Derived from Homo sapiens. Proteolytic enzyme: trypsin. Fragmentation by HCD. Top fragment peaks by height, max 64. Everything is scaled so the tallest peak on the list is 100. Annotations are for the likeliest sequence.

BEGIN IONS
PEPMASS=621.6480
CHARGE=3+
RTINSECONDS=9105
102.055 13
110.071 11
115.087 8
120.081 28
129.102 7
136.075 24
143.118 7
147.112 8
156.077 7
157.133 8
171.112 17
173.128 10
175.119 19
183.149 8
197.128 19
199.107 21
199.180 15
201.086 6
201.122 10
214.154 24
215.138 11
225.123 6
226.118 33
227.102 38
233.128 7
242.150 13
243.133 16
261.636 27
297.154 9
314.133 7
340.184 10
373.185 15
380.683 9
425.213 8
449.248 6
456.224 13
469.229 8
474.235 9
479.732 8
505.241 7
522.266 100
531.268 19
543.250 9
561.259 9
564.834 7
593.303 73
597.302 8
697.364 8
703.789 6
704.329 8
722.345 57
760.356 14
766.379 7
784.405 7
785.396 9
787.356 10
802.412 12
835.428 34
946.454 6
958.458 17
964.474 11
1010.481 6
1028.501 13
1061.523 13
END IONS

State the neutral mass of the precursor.
It is 1861.922 Da, since (m/z − 1.00728) × 3 gives that value.

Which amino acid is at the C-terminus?
Residue: arginine (R).

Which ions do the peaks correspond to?
102.055 imm. E, 120.081 imm. F, 136.075 imm. Y, 175.119 y1+, 199.107 int. PE-CO, 201.086 int. EA, 214.154 a2+, 215.138 int. EL-CO, 225.123 b2-NH3+, 226.118 int. PQ, 227.102 int. PE, 242.150 b2+, 243.133 int. EL, 261.636 y4++, 297.154 y5++, 314.133 int. SPE, 340.184 int. PEL, 373.185 int. PQF, 425.213 y3+, 449.248 b4-H2O+, 469.229 int. PELE, 474.235 int. PQFT, 505.241 y4-NH3+, 522.266 y4+, 531.268 y9++, 593.303 y5+, 597.302 b5-NH3+, 697.364 b6-H2O+, 704.329 y6-H2O+, 722.345 y6+, 802.412 b7+, 835.428 y7+, 946.454 y8-H2O+, 964.474 y8+, 1028.501 b9+, 1061.523 y9+

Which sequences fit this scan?
QLPQFTSPELEAPYSR (confidence 99%)

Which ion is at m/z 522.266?
m/z 522.266 is identified as y4+, representing the last 4 residues (PYSR), charge 1+.

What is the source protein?
Vacuolar fusion protein MON1 homolog B (MON1B, Q7L1V2), residues 426 to 441.